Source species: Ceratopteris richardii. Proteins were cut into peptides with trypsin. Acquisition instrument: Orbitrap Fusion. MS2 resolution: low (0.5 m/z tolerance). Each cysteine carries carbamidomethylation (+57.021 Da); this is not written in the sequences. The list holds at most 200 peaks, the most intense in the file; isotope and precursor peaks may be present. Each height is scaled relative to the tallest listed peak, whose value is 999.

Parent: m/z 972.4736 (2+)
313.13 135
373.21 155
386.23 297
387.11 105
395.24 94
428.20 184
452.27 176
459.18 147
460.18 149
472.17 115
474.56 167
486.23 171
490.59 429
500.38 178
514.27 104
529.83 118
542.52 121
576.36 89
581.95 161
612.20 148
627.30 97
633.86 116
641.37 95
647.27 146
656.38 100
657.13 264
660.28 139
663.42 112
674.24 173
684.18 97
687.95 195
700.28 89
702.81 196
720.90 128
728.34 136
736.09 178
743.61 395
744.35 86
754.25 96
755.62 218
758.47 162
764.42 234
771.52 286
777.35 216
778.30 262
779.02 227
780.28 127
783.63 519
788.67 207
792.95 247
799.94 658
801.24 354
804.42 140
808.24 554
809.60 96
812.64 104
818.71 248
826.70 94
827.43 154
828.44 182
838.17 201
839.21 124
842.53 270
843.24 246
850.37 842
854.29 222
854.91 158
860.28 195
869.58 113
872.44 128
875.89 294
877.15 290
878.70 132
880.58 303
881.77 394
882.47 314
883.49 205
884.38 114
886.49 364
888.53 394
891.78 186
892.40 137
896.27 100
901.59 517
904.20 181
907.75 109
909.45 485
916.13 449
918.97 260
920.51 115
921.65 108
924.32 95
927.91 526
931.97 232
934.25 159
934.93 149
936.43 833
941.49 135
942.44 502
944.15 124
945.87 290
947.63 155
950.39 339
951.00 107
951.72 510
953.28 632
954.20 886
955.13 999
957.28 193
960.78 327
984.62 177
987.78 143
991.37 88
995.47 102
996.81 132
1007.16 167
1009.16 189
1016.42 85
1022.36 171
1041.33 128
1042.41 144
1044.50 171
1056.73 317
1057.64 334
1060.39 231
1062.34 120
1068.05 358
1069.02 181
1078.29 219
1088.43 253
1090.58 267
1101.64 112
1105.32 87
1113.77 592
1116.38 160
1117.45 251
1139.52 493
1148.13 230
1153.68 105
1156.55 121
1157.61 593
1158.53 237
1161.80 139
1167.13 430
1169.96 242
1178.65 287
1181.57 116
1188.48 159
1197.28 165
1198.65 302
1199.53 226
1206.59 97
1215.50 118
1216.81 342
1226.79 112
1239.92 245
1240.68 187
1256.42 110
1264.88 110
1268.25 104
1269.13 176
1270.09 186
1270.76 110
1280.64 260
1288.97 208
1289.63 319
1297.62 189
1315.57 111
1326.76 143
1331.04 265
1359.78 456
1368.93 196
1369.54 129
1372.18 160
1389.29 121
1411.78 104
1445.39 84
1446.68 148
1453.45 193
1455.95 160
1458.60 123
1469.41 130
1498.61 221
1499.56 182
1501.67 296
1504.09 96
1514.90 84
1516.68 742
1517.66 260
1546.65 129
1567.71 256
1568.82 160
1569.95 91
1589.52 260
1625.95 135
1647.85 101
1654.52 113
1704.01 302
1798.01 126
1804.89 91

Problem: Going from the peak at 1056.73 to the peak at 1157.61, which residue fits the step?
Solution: The spacing of 100.88 matches threonine (T), whose residue mass is 101.05.

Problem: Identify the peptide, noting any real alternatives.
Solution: DAGEIVAMTGDGVNDAPALK - 99%

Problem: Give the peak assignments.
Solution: b4 373.21, y4 428.20, b5 486.23, b7 656.38, y7 728.34, y8 827.43, b9 888.53, y11 1056.73, b11 1060.39, b12 1117.45, y12 1157.61, y12 isotope 1158.53, b13-H2O 1198.65, b13-H2O isotope 1199.53, b13 1216.81, y14 1359.78, b16 1516.68, b16 isotope 1517.66, b19 1798.01

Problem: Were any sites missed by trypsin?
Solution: It has none.